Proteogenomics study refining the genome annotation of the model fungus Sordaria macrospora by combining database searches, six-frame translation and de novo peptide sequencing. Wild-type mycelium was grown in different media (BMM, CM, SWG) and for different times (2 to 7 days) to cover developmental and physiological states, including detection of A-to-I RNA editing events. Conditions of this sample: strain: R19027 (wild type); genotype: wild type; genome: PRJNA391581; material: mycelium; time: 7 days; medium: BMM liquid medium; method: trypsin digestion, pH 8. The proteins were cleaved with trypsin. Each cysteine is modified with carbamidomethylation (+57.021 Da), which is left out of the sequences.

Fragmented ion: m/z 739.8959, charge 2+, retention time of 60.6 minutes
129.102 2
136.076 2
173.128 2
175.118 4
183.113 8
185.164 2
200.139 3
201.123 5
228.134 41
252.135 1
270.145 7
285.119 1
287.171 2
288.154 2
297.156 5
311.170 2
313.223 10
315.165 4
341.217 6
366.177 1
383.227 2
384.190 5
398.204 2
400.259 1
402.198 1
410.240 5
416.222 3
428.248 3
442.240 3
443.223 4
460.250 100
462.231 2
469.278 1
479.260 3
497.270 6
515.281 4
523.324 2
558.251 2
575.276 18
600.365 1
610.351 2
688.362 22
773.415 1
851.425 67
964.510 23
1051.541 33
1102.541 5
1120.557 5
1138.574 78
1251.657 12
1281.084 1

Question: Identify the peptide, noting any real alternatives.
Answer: AGVISSLYIDPTSR
Probability: 0.99

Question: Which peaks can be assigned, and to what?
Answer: 136.076 (imm(Y)), 173.128 (int. IS-CO), 175.118 (y1), 183.113 (int. IS-H2O), 200.139 (a3), 201.123 (int. IS), 228.134 (b3), 270.145 (int. ISS-H2O), 288.154 (int. ISS), 313.223 (a4), 341.217 (b4), 410.240 (b5-H2O), 428.248 (b5), 442.240 (y4-H2O), 443.223 (y4-NH3), 460.250 (y4), 497.270 (b6-H2O), 515.281 (b6), 558.251 (y5-NH3), 575.276 (y5), 610.351 (b7-H2O), 688.362 (y6), 773.415 (b8-H2O), 851.425 (y7), 964.510 (y8), 1051.541 (y9), 1120.557 (y10-H2O), 1138.574 (y10), 1251.657 (y11)

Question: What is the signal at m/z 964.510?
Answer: m/z 964.510 is due to y8, that is, the last 8 residues (LYIDPTSR), charge 1+.

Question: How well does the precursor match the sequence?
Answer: m/z (calc) = 739.8961; error = -0.3 ppm.

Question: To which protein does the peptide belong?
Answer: Transcription factor spt8 beta-propeller domain-containing protein (SMACR_00178, A0A8S9A6I4), residues 657 to 670.

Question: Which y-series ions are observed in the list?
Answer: y1, y4, y5, y6, y7, y8, y9, y10 and y11.